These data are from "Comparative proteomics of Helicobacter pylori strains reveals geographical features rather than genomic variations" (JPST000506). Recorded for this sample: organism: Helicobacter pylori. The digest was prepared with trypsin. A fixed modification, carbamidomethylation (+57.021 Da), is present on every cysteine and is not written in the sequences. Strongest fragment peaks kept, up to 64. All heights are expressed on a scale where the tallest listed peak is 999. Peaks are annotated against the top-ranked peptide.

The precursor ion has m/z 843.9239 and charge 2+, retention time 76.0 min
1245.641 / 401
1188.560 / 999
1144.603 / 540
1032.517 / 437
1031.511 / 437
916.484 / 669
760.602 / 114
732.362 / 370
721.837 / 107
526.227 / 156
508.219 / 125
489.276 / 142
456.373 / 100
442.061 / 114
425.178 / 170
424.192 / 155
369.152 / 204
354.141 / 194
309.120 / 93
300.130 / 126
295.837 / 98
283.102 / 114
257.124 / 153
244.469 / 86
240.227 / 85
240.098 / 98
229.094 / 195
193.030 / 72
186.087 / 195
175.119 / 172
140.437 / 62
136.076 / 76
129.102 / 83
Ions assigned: y1+ at 175.119, y4+ at 489.276, y6+ at 732.362, y8+ at 916.484, y9+ at 1031.511, y10+ at 1144.603, y11+ at 1245.641, b2+ at 186.087, b3+ at 257.124, b3-NH3+ at 240.098, b4-NH3+ at 354.141, b5-H2O+ at 424.192, b5-NH3+ at 425.178, b6-NH3+ at 526.227, y9+ iso1 at 1032.517
Possible identities: {"QGANATLDALNESLNR": "secure"}
Modified residues: none
Formula: C68H115N23O27
Mass error: -0.0 ppm
Intensity explained: 60%
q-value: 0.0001
Source protein: Endonuclease MutS2 (mutS2, O25338)
Position in protein: 150-165
Species: Helicobacter pylori
Measured neutral mass: 1685.833 Da
Stretches of unproven order: Q1-G2, N4-A5, A9-L10, N11-E12, S13-N15